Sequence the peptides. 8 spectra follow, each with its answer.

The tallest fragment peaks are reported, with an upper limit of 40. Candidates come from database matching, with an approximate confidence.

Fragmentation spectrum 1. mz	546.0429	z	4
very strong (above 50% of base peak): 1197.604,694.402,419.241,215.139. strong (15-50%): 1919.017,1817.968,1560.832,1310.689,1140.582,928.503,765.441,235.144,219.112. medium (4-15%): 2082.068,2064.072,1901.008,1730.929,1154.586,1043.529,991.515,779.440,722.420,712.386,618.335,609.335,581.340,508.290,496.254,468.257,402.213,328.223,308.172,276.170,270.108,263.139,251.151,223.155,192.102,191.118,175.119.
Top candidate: VYTSGLHLIGPDYAFKPFR
Match probability: 0.99
Modified residues: none | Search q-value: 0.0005 | Protein's organism: Nematostella vectensis | Observed mass: 2180.142 Da
Identified fragments: 175.12 y1, 191.12 internal-AF-28, 219.11 internal-AF, 223.16 internal-LH-28, 235.14 a2, 251.15 internal-LH, 263.14 b2, 270.11 internal-GPD, 276.17 internal-FK, 308.17 internal-GLH, 402.21 y3-17, 419.24 y3, 694.40 y5, 712.39 y12^2+, 765.44 y6, 928.50 y7, 1043.53 y8, 1140.58 y9, 1197.60 y10, 1310.69 y11, 1560.83 y13, 1730.93 y15, 1817.97 y16, 1901.01 y17-18, 1919.02 y17, 2064.07 y18-18, 2082.07 y18

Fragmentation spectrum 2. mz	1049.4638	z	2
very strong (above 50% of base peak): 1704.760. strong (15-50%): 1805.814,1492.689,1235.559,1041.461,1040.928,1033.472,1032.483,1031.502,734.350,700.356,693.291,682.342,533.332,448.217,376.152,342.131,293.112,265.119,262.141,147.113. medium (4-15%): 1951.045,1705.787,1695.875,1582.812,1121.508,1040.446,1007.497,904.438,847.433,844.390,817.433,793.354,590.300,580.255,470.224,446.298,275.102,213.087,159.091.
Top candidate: EYTPDEKNC[Carbamidomethyl]GGIGTQWDK
Match probability: 0.99
Modified residues: carbamidomethylation on C9 | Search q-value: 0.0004 | Protein's organism: Nematostella vectensis | Observed mass: 2096.913 Da
Identified fragments: 147.11 y1, 159.09 imm(W), 213.09 internal-PD, 262.14 y2, 265.12 a2, 275.10 b2-18, 293.11 b2, 342.13 internal-PDE, 376.15 b3-18, 448.22 y3, 470.22 internal-PDEK, 734.35 y6, 847.43 y7, 1121.51 y10, 1235.56 y11, 1492.69 y13, 1704.76 y15, 1805.81 y16

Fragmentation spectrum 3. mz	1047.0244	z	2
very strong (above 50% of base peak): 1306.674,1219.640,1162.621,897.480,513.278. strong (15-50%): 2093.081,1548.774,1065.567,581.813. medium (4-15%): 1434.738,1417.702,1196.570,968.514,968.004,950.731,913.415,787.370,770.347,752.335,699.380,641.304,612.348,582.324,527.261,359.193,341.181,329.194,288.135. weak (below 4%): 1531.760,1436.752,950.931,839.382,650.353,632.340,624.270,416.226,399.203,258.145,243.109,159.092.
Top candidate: SGLTWNQSGPPAPTSVPSGPR
Match probability: 0.99
Modified residues: none | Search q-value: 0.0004 | Protein's organism: Nematostella vectensis | Observed mass: 2092.034 Da
Identified fragments: 159.09 imm(W), 243.11 internal-NQ, 258.15 b3, 288.14 internal-TW, 329.19 y3, 341.18 b4-18, 359.19 b4, 399.20 y4-17, 416.23 y4, 513.28 y5, 527.26 b5-18, 581.81 y12^2+, 612.35 y6, 641.30 b6-18, 699.38 y7, 770.35 b7-17, 787.37 b7, 897.48 y9, 913.42 b9-18, 968.51 y10, 1065.57 y11, 1162.62 y12, 1196.57 b12, 1219.64 y13, 1306.67 y14, 1417.70 y15-17, 1434.74 y15, 1531.76 y16-17, 1548.77 y16

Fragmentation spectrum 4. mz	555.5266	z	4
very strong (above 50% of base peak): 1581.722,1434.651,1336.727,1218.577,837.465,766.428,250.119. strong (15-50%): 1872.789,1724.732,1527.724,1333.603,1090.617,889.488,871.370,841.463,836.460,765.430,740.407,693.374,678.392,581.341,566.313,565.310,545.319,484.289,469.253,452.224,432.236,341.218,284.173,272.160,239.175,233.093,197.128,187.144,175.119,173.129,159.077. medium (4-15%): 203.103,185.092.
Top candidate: NYFSSFHPPTSLTASLNAHK
Match probability: 0.90
Modified residues: none | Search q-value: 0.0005 | Protein's organism: Nematostella vectensis | Observed mass: 2218.077 Da
Identified fragments: 250.12 a2, 272.16 internal-ASL, 284.17 y2, 452.22 y4-17, 469.25 y4, 565.31 y5-17, 740.41 y7, 841.46 y8, 1336.73 y13

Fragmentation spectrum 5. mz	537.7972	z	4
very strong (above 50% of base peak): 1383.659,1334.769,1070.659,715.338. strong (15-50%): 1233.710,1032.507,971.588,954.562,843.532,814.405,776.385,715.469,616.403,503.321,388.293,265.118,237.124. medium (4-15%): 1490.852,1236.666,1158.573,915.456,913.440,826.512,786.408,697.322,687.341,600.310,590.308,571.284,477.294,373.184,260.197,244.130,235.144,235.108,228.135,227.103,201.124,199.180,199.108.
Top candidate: DTRPTSGVTYVQQVIDKLK
Match probability: 0.99
Modified residues: none | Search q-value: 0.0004 | Protein's organism: Nematostella vectensis | Observed mass: 2147.160 Da
Identified fragments: 199.11 internal-PT, 201.12 internal-VT, 228.14 internal-VQ, 237.12 internal-TY-28, 244.13 internal-DK, 260.20 y2, 265.12 internal-TY, 373.18 b3, 388.29 y3, 477.29 y8-18^2+, 503.32 y4, 571.28 b5, 616.40 y5, 687.34 a7, 697.32 b7-18, 715.34 b7, 715.47 y6, 786.41 a8, 814.41 b8, 826.51 y7-17, 843.53 y7, 915.46 b9, 954.56 y8-17, 971.59 y8, 1070.66 y9, 1233.71 y10, 1334.77 y11, 1490.85 y13

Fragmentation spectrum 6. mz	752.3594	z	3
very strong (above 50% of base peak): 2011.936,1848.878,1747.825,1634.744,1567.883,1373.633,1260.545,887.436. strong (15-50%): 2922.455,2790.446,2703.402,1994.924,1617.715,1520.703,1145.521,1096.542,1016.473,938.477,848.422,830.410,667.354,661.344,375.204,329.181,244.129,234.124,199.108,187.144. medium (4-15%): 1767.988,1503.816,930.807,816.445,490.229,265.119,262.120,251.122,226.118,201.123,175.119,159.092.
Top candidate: SGVYTINFLDEEGYSNYRK
Match probability: 0.99
Modified residues: none | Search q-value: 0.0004 | Observed mass: 2254.056 Da
Identified fragments: 226.12 b3-18, 234.12 internal-NF-28, 244.13 b3, 262.12 internal-NF, 265.12 internal-YT, 329.18 internal-TIN, 375.20 internal-INF, 490.23 b5-18, 667.35 y5, 830.41 y6, 887.44 y7, 1016.47 y8, 1145.52 y9, 1260.55 y10, 1373.63 y11, 1520.70 y12, 1617.72 y13-17, 1634.74 y13, 1747.83 y14, 1848.88 y15, 1994.92 y16-17, 2011.94 y16

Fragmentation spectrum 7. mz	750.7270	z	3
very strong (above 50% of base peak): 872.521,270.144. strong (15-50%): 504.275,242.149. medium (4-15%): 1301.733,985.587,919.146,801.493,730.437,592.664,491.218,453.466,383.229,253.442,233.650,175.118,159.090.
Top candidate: [Acetyl]-AGVISSSSSMSQTIAAILDTLR
Match probability: 0.90
Modified residues: acetylation on the N-terminus | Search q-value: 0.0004 | Protein's organism: Nematostella vectensis | Observed mass: 2249.159 Da
Identified fragments: 175.12 y1, 242.15 a3, 270.14 b3, 383.23 b4, 504.28 y4, 730.44 y6, 801.49 y7, 872.52 y8, 985.59 y9, 1301.73 y12

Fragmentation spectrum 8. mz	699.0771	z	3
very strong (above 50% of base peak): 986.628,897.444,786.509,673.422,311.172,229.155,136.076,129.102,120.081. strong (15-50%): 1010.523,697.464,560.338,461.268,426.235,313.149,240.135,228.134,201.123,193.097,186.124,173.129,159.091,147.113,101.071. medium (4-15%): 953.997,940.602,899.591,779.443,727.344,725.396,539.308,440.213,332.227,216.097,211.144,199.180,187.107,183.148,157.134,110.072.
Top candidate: IPSQLWDGIVSIILVEGKK
Match probability: 0.98
Modified residues: none | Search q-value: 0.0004 | Protein's organism: Nematostella vectensis | Observed mass: 2094.209 Da
Identified fragments: 101.07 imm(Q), 129.10 y1-18, 147.11 y1, 159.09 imm(W), 173.13 internal-SI-28, 183.15 a2, 186.12 internal-GK, 187.11 internal-VS, 201.12 internal-SI, 211.14 b2, 216.10 internal-SQ, 313.15 internal-PSQ, 332.23 y3, 426.24 b4, 461.27 y4, 560.34 y5, 673.42 y6, 725.40 b6, 727.34 internal-PSQLWD, 786.51 y7, 897.44 b8, 899.59 y8, 986.63 y9, 1010.52 b9

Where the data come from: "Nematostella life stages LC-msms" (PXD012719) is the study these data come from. Species sampled: Nematostella vectensis. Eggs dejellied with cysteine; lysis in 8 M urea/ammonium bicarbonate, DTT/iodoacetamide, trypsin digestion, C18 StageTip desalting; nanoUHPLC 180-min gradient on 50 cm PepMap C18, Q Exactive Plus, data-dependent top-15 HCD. Proteins were cut into peptides with trypsin. Peaks come from MaxQuant's processed lists, in which most multiply charged fragments are given as 1+.